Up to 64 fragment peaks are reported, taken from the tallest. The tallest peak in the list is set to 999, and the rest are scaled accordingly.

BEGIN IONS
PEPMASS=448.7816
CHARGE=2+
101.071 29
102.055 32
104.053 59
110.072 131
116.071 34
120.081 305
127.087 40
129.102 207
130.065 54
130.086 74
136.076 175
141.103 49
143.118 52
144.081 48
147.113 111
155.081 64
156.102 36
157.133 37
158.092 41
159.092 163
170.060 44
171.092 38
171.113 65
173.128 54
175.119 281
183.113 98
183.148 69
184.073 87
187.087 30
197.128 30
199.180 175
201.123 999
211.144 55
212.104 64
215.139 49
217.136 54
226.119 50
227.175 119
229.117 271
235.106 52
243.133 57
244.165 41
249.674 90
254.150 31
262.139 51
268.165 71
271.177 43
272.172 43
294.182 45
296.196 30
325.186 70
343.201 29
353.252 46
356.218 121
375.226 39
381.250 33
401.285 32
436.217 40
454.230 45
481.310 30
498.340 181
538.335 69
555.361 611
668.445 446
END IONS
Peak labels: 175.119 is y1+; 401.285 is y3+; 498.340 is y4+; 249.674 is y4++; 555.361 is y5+; 668.445 is y6+; 229.117 is b2+; 158.092 is y1-NH3+; 271.177 is y2-NH3+; 481.310 is y4-NH3+; 538.335 is y5-NH3+; 201.123 is a2+; 127.087 is int(GP-CO); 143.118 is int(LG-CO); 155.081 is int(GP); 171.113 is int(LG); 183.148 is int(PL-CO); 199.180 is int(LL-CO); 211.144 is int(PL); 227.175 is int(LL); 268.165 is int(LGP); 381.250 is int(LLGP)
Sequences that fit: {"DLLGPLIR": "very high, 99%"}
Mods: none | Chemical formula: C41H73N11O11 | Intensity explained: 57% | Bond coverage: 5 of 7 | Species: Neurospora crassa | Measured neutral mass: 895.549 Da | Stretches of unproven order: D1-L2

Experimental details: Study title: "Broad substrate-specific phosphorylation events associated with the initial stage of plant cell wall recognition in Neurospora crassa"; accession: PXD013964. This sample is of Neurospora crassa origin. Sample details: strain: FGSC 2489; genotype: wild type; medium: Vogel's salts, pre-grown on 2% sucrose; treatment: glucomannodextrins; dose: 2 mM; time: 2 minute. Protease used: trypsin. Spectrometer: Q Exactive.